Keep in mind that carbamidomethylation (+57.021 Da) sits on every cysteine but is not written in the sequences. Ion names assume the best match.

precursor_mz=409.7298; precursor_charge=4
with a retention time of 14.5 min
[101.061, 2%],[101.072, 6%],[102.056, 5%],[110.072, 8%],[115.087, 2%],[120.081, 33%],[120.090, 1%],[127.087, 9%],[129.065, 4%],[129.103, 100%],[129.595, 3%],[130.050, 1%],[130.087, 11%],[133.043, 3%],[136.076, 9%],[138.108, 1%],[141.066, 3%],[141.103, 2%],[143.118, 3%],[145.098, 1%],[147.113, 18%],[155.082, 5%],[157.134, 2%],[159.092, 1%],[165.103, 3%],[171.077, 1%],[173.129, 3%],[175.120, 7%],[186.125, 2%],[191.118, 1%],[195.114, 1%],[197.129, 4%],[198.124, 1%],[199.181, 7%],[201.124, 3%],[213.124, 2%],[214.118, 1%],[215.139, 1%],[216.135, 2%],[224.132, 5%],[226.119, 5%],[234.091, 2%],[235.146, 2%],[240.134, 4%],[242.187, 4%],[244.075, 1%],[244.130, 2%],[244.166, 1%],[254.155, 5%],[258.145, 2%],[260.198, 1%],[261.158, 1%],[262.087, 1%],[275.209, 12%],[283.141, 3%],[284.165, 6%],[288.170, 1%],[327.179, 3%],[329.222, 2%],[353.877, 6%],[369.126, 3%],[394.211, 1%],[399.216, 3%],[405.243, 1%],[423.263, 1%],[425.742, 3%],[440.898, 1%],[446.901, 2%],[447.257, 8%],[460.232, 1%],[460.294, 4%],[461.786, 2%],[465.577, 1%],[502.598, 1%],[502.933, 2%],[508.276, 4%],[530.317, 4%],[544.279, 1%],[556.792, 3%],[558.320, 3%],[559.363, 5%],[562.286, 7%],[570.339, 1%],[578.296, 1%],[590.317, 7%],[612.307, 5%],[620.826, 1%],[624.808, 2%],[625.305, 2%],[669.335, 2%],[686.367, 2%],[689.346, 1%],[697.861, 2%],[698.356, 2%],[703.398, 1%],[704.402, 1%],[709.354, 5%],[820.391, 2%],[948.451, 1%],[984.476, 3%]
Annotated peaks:
m/z 147.11: y1
m/z 275.21: y2
m/z 138.11: y2++
m/z 447.26: y4
m/z 224.13: y4++
m/z 562.29: y5
m/z 709.35: y6
m/z 984.48: y8
m/z 556.79: y9++
m/z 620.83: y10++
m/z 697.86: y12++
m/z 465.58: y12+++
m/z 508.28: y13+++
m/z 242.19: b2
m/z 129.10: y1-H2O
m/z 130.09: y1-NH3
m/z 129.60: y2-NH3++
m/z 544.28: y5-H2O
m/z 820.39: y7-NH3
m/z 612.31: y10-NH3++
m/z 689.35: y12-NH3++
m/z 141.10: b3-H2O++
m/z 283.14: int(GPQ)
m/z 101.07: Imm-Q
m/z 120.08: Imm-F
Candidate: LKGPQKFQFDGDKK
P(correct): 0.99
Modifications: none
Molecular formula: C75H118N20O21
Error: +7.4 ppm
Bonds covered: 10 of 13
From protein: 6-phosphogluconate dehydrogenase, decarboxylating (PGD, P52209)
Residues: 304-317
Neutral mass: 1634.890 Da

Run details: The analysed material came from Homo sapiens. Experimental condition: material: macrophage secretome; strain: primary macrophages; method: LC-MS/MS, Q Exactive. Proteolysis: trypsin. The fragmentation method was HCD.